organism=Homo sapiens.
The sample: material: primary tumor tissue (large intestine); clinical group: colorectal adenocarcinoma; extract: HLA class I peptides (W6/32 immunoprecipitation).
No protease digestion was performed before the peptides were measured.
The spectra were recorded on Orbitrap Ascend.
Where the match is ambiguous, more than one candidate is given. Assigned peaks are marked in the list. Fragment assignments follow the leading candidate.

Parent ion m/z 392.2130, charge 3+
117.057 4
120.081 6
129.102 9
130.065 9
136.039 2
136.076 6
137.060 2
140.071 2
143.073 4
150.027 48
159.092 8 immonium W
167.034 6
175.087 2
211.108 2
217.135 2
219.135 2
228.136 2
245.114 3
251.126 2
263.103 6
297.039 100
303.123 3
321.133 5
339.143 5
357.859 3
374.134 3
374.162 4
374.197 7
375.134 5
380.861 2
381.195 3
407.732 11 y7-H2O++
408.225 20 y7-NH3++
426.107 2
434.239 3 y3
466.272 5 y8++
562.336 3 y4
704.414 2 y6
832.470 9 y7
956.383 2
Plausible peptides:
1. NEVQAAKKTW [0.99]
PTMs: none
Chemical formula: C52H83N15O16
Calculated mass: 1173.6142 Da
Cleavages seen: 5 of 9
Protein: Rab GTPase-activating protein 1 (RABGAP1, Q9Y3P9)
Taxon: Homo sapiens
Order not shown by the fragments: N1-E2, K8-W10